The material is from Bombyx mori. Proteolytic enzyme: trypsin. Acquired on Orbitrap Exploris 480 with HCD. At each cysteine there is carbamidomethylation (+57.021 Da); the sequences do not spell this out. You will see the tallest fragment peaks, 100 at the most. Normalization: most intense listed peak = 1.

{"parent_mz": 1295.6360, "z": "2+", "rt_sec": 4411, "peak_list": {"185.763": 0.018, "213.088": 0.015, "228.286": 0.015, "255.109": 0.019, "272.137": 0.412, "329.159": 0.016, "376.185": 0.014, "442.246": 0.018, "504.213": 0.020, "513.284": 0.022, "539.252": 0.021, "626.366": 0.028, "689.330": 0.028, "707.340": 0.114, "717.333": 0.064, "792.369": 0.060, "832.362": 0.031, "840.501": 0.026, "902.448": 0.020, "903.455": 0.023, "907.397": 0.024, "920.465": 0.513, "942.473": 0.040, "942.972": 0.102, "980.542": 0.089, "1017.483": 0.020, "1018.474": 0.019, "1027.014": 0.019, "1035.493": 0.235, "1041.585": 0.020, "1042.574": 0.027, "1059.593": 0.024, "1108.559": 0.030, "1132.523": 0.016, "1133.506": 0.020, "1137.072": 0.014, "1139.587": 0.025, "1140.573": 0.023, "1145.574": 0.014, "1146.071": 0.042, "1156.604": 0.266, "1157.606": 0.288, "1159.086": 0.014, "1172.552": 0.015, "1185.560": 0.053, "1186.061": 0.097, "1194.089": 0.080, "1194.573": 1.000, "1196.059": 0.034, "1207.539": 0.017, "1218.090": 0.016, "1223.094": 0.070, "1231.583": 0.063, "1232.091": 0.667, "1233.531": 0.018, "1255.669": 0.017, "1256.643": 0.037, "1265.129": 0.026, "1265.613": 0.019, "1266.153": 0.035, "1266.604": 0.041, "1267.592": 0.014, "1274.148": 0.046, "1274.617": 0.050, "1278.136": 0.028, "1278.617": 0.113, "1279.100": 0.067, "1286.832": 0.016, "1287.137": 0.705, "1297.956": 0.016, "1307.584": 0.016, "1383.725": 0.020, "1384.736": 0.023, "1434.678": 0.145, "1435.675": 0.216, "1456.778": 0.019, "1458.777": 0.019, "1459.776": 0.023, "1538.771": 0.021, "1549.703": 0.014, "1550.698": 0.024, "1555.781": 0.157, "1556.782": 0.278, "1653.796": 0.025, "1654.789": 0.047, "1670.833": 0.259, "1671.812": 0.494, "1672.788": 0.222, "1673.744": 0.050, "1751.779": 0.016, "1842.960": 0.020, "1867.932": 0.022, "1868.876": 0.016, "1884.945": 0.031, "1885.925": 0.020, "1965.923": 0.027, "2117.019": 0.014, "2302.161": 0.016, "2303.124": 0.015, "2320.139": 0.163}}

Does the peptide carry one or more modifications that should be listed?
No reportable modification.

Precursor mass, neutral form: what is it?
It is 2589.257 Da, since (m/z − 1.00728) × 2 gives that value.

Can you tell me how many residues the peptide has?
Residues: 25.

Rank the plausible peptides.
1. RDGLALTLSNDVQGDDGRPAYGDGK	99%

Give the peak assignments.
b2-NH3	255.109
b2	272.137
b3	329.159
y4	376.185
b4	442.246
internal-PAYGD	504.213
b5	513.284
y5	539.252
b6	626.366
y7-H2O	689.330
y7	707.340
y16^2+	832.362
b8	840.501
y9-H2O	902.448
y9-H2O isotope	903.455
y9	920.465
b18^2+	942.473
y10-H2O	1017.483
y10-NH3	1018.474
y10	1035.493
b10	1041.585
y11-H2O	1132.523
y11-NH3	1133.506
b11-NH3	1139.587
b11	1156.604
b11 isotope	1157.606
b23-NH3^2+	1185.560
b23-NH3^2+ isotope	1186.061
b23^2+	1194.089
y12	1207.539
b12	1255.669
prec-NH3^2+	1287.137
b13	1383.725
b13 isotope	1384.736
y14	1434.678
y14 isotope	1435.675
b15-NH3	1538.771
y15	1549.703
y15 isotope	1550.698
b15	1555.781
b15 isotope	1556.782
b16-NH3	1653.796
b16-NH3 isotope	1654.789
b16	1670.833